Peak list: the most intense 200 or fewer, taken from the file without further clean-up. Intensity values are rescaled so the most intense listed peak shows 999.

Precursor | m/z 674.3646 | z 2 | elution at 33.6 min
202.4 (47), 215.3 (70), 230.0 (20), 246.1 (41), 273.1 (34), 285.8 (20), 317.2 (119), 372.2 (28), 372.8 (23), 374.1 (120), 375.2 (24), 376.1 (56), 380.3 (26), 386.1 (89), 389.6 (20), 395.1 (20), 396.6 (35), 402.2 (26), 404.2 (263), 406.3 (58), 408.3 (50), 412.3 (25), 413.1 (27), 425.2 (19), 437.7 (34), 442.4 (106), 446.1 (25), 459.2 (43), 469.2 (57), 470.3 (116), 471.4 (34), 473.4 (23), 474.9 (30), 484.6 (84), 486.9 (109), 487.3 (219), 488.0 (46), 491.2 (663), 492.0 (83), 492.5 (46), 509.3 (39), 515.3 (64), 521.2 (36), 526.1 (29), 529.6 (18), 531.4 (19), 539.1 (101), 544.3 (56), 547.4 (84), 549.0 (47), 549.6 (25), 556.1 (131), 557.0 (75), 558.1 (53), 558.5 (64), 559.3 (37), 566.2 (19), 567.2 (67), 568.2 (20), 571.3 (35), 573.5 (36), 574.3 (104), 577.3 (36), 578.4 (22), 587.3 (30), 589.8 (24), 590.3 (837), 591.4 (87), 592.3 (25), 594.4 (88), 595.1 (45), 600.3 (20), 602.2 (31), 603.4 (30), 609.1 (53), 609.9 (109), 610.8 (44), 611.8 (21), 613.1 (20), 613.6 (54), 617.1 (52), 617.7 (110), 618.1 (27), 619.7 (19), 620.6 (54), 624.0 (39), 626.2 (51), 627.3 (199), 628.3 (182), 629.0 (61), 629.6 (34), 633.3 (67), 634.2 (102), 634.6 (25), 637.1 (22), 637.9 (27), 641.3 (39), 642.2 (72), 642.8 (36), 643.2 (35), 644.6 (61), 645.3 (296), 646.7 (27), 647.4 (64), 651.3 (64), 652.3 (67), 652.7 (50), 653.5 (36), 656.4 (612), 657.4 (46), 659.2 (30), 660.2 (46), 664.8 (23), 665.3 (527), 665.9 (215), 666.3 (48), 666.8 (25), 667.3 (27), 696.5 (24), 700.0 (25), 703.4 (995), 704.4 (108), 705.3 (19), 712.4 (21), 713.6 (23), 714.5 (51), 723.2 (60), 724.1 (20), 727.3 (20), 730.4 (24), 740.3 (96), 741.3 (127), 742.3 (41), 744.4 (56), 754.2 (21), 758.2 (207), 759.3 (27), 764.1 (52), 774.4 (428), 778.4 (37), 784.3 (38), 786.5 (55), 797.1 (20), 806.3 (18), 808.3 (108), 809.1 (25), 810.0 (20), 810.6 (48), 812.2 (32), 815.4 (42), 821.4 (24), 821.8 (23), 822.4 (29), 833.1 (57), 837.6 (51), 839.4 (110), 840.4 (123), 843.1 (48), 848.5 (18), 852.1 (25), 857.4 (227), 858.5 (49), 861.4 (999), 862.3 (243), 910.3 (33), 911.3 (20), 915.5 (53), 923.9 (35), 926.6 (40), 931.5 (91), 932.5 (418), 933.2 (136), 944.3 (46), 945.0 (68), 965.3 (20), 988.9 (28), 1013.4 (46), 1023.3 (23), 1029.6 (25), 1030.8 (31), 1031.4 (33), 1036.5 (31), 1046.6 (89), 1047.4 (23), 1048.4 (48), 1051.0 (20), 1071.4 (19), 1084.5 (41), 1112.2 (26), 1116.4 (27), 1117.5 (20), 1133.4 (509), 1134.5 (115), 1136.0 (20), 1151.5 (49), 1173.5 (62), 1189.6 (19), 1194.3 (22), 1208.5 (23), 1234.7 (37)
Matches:
1. ITSNASAIVSSAAR [almost certain]
Chemical formula: C55H98N18O21; Bond coverage: 12 of 13; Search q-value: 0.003; Protein: Phycocyanin beta subunit (cpcB, B1X534); Location: 44-57; Neutral mass: 1346.715 Da
Ions assigned: 861.4: y9, 703.4: y7, 590.3: y6, 491.2: y5, 665.3: parent-18^2, 1133.4: y12, 774.4: y8, 932.5: y10, 645.3: b7, 404.2: y4, 862.3: y9 M+1, 857.4: b9, 487.3: b5, 758.2: b8, 627.3: b7-18, 741.3: b8-17, 840.4: b9-17, 317.2: y3, 470.3: b5-17, 1134.5: y12 M+1, 839.4: b9-18, 704.4: y7 M+1, 574.3: b6, 740.3: b8-18, 1046.6: y11, 591.4: y6 M+1, 1173.5: b13, 469.2: b5-18, 858.5: b9 M+1, 459.2: a5, 742.3: b8-17 M+1, 246.1: y2, 1084.5: b12-18, 471.4: b5-17 M+1, 759.3: b8 M+1, 1047.4: y11 M+1

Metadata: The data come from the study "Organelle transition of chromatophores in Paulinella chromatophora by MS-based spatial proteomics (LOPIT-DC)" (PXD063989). Organism: Paulinella chromatophora. Recorded for this sample: material: cells; channels: 10 differential centrifugation fractions plus whole cell lysate. Protease for the digest: trypsin. The measurements used Orbitrap Fusion Lumos as the mass spectrometer and CID for fragmentation. Expect fragment mass errors of up to 0.5 m/z.